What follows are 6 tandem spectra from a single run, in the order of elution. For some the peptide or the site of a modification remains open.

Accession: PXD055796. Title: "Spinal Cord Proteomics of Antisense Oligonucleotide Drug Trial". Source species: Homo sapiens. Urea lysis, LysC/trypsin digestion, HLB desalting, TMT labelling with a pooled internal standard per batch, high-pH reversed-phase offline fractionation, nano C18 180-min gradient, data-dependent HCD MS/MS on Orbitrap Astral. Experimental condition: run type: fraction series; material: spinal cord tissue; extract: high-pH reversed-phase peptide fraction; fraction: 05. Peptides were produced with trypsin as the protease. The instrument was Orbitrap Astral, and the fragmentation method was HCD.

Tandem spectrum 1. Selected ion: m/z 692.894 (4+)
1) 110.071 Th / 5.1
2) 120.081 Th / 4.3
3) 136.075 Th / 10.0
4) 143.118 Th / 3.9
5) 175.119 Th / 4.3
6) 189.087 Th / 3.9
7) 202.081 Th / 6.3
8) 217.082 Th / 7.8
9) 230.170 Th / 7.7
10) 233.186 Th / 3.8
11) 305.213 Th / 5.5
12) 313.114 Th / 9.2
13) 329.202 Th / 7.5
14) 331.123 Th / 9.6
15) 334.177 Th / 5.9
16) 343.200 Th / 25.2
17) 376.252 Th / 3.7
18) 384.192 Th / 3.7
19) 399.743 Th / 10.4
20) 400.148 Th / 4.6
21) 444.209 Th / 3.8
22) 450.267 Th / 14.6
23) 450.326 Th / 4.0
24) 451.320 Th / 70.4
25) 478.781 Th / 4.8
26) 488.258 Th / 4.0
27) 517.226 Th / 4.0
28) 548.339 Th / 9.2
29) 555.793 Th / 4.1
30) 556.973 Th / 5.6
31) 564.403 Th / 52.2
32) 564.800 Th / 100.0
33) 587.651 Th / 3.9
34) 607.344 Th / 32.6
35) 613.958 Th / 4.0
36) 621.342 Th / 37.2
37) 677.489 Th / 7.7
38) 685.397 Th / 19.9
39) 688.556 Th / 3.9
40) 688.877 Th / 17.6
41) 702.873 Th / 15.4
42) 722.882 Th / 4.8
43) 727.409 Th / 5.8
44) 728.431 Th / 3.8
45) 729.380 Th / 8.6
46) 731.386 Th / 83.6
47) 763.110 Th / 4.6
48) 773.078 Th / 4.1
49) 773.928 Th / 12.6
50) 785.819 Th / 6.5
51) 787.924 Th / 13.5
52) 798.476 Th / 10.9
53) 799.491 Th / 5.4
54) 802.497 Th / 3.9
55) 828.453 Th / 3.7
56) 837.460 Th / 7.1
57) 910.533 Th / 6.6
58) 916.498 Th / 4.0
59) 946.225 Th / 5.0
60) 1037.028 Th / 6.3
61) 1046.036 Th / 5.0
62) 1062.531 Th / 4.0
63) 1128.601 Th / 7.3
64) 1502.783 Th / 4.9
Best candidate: (+304.21)-VGSHITGGDIYGIVSENSLIK(+304.21) picked at isotope +1
Reliability: 0.99
Chemical formula: C111[13C]14H205N27[15N]4O38
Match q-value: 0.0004
Protein's organism: Homo sapiens
Fragment matches: y1 = 451.320; y2 = 564.403; y3 = 677.489; b3 = 548.339; b4 = 685.397; b4++ = 343.200; b5 = 798.476; b5++ = 399.743; b6++ = 450.267; b7++ = 478.781; b9 = 1128.601; b9++ = 564.800; b10++ = 621.342; b11++ = 702.873; b12++ = 731.386; b13++ = 787.924; b14++ = 837.460; b18++ = 1046.036; b9-H2O++ = 555.793; b14-H2O++ = 828.453; b18-H2O++ = 1037.028; internal-SE-CO = 189.087; internal-NS = 202.081; internal-SE = 217.082; internal-SEN-H2O = 313.114; internal-SEN = 331.123; internal-IYG = 334.177; internal-ENSL = 444.209; imm H = 110.071; imm Y = 136.075; cleaved tag = 305.213

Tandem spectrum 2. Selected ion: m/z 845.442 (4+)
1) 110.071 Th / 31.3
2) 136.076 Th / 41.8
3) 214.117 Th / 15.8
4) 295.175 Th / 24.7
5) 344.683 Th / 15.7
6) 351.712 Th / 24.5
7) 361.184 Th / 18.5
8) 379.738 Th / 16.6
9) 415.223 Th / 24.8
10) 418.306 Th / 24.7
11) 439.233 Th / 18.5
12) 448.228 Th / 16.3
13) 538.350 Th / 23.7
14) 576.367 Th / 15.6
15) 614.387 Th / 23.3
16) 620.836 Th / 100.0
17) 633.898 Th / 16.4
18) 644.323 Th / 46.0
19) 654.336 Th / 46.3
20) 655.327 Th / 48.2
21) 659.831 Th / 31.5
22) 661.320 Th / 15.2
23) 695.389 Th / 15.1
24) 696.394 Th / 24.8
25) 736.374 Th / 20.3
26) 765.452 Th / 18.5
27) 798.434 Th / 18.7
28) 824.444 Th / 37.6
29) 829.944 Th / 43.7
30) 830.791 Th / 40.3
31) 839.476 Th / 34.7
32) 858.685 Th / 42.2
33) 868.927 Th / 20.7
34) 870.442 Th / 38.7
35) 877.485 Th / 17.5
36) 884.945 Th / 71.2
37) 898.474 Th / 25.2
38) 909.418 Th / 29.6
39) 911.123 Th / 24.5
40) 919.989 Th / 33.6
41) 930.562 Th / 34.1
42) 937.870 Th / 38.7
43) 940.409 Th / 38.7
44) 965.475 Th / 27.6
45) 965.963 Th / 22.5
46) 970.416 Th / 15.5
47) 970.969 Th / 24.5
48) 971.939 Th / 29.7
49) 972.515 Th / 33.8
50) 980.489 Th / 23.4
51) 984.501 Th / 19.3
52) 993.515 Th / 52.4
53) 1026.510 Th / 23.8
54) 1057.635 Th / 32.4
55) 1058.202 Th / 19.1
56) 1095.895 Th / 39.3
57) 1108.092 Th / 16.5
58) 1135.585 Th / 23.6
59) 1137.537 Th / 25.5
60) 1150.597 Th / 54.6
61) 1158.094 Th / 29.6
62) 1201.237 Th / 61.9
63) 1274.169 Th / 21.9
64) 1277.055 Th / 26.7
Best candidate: (+304.21)-EVYQPGSVLDFPRRPPWSYEMSK(+304.21) picked at isotope +2
Reliability: 0.35
Alternative assignments: (+304.21)-EVYQ(+0.98)PGSVLDFPRRPPWSYEMSK(+304.21) picked at isotope +1, probability 0.10; none of these, probability 0.55
Fragment matches, assuming the first: y2 = 538.350; y4 = 798.434; b3 = 696.394; b4 = 824.444; y13-NH3++ = 984.501; imm Y = 136.076

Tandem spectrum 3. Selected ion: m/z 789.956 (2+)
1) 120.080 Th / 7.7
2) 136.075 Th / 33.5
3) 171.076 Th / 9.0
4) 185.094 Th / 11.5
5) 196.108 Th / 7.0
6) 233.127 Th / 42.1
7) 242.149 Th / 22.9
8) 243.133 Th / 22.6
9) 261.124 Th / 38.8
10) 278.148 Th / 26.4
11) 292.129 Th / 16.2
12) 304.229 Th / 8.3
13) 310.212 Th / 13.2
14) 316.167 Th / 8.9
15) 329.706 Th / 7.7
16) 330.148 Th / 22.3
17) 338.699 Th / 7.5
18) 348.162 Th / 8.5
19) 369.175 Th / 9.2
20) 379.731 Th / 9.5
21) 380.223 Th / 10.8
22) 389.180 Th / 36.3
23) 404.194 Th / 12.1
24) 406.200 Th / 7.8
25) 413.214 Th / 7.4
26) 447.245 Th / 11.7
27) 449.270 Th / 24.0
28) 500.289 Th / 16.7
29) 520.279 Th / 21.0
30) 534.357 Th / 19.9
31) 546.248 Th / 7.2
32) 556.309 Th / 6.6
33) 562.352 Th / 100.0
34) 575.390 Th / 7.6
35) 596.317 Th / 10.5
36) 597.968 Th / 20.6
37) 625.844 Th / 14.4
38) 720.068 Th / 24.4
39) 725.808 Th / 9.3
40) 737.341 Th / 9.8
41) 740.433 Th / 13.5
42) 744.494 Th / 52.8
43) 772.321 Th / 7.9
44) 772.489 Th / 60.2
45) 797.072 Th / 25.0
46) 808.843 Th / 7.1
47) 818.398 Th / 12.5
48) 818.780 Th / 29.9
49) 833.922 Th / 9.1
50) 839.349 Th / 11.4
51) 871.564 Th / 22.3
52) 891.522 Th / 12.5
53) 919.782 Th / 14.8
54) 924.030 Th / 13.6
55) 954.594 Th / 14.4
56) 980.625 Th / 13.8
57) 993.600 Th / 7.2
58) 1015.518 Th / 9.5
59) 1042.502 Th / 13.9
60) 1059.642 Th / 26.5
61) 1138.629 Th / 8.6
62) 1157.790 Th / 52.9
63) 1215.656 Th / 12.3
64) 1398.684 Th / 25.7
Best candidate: (+304.21)-SGIPIVTSPYQI
Reliability: 0.75
Alternative assignments: none of these, probability 0.25
Fragment matches: y4 = 520.279; b2 = 449.270; b3 = 562.352; b5 = 772.489; b6 = 871.564; b8 = 1059.642; y2-H2O = 242.149; y2-NH3 = 243.133; y3-NH3 = 406.200; b7-H2O = 954.594; a3 = 534.357; a5 = 744.494; internal-PIV = 310.212; imm Y = 136.075

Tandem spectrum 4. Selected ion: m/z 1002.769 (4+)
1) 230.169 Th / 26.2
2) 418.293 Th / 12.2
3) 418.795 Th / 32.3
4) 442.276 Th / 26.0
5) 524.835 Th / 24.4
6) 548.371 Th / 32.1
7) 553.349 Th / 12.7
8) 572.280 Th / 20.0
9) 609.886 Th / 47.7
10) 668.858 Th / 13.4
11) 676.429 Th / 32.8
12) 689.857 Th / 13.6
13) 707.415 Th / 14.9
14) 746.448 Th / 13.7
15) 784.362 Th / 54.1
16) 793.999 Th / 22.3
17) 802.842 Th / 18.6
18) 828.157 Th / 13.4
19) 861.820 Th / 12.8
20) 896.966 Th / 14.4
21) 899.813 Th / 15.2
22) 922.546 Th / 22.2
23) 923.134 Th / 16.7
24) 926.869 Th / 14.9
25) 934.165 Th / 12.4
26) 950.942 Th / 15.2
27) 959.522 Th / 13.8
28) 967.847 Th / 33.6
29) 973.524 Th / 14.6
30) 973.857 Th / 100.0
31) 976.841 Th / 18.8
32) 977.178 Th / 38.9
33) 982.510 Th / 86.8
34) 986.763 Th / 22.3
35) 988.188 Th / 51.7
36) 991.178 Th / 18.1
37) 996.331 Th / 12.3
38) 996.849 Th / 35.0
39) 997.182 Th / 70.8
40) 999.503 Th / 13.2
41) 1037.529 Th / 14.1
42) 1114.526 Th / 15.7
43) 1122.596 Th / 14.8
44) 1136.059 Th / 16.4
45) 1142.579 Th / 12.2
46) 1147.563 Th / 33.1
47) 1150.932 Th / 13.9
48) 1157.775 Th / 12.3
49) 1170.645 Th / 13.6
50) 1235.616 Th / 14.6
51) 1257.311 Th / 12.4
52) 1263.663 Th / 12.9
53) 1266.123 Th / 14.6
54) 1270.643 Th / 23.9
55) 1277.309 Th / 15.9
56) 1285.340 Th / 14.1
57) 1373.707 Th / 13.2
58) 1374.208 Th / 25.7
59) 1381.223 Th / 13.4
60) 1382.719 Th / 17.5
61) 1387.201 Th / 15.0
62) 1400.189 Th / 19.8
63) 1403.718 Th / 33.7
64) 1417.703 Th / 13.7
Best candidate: (+304.21)-K(+304.21)VPDGLPSALEQLYM(+15.99)EHNNVYTVPDSYFR picked at isotope +1
Reliability: 0.75
Alternative assignments: none of these, probability 0.25
Fragment matches: y4 = 572.280; y6 = 784.362; y9 = 1147.563; b2++ = 418.795; b4++ = 524.835; b5++ = 553.349; b6++ = 609.886; b10++ = 793.999; b12++ = 922.546; b19++ = 1381.223

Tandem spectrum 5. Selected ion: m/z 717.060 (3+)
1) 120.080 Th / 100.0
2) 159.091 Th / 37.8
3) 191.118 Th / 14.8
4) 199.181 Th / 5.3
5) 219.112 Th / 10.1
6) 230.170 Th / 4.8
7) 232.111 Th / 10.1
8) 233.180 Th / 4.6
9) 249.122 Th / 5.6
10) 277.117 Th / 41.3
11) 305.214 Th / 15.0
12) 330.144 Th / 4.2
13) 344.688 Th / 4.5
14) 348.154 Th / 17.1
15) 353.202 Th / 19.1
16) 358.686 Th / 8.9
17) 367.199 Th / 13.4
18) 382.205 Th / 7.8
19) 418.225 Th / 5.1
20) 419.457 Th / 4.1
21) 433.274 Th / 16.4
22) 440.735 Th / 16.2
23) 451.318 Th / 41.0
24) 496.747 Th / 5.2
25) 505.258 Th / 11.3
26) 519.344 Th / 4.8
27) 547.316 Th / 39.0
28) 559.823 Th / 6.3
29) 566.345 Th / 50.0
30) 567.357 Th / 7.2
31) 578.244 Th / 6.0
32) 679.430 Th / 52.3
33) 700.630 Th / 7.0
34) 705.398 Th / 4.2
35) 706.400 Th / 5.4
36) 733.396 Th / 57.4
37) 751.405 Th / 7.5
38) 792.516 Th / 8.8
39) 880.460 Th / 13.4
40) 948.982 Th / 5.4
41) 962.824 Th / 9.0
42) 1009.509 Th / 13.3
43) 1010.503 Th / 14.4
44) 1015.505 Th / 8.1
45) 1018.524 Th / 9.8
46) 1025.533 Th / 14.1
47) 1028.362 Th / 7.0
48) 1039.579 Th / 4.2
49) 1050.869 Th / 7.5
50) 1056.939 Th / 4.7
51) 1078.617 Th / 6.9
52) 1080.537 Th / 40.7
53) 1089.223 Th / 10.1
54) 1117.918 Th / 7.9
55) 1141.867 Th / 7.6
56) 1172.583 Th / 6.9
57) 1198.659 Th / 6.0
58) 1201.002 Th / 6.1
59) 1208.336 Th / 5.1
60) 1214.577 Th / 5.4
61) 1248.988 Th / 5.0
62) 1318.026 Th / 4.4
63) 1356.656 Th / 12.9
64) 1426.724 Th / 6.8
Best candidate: (+304.21)-QNWFEAFEILDK(+304.21) picked at isotope +1
Reliability: 0.99
Chemical formula: C89[13C]14H152N18[15N]4O27
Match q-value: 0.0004
Protein's organism: Homo sapiens
Fragment matches: y1 = 451.318; y2 = 566.345; y3 = 679.430; y4 = 792.516; b1 = 433.274; b2 = 547.316; b3 = 733.396; b4 = 880.460; b5 = 1009.509; b6 = 1080.537; b8 = 1356.656; a3 = 705.398; internal-AF-CO = 191.118; internal-AF = 219.112; internal-FE-CO = 249.122; internal-FE = 277.117; internal-FEA-H2O = 330.144; internal-FEA = 348.154; imm F = 120.080; imm W = 159.091; cleaved tag = 305.214; a3 M+1 = 706.400

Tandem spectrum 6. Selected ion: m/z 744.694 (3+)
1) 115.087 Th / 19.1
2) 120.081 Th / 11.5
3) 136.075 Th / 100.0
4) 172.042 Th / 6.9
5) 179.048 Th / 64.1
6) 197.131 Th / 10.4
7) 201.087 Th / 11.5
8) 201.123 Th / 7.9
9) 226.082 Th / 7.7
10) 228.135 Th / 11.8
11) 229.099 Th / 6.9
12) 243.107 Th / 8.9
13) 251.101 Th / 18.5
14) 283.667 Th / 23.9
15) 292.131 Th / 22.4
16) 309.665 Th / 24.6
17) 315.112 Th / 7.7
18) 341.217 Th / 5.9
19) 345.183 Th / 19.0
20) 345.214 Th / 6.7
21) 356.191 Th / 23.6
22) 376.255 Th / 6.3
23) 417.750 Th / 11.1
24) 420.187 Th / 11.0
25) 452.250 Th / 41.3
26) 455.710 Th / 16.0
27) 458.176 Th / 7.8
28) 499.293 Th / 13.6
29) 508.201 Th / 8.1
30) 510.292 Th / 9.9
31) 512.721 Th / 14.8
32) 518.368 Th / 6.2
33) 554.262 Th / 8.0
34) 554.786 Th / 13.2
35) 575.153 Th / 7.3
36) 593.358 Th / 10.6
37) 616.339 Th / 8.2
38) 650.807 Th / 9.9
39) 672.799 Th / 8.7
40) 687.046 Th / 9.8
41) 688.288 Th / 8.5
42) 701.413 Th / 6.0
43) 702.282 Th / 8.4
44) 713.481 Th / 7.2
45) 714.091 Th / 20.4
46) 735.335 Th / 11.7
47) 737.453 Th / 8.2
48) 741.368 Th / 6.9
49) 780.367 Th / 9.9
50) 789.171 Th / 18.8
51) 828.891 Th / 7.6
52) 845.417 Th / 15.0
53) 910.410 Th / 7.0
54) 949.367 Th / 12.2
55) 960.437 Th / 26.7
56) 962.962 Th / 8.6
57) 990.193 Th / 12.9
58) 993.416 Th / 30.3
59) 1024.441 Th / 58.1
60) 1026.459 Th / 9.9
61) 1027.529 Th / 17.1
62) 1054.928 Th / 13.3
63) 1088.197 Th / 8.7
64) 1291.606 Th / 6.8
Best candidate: (+304.21)-M(+15.99)PC(+57.02)AEDYLSVVLNQLC(+57.02)
Reliability: 0.85
Alternative assignments: none of these, probability 0.15
Chemical formula: C89[13C]7H155N21[15N]2O31S3
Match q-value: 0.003
Protein's organism: Homo sapiens
Termini: one end was not made by the enzyme
Fragment matches: y1 = 179.048; y2 = 292.131; y3 = 420.187; b1 = 452.250; b4 = 780.367; b6 = 1024.441; b5-CH4SO = 845.417; b6-CH4SO = 960.437; internal-LNQ = 356.191; imm Y = 136.075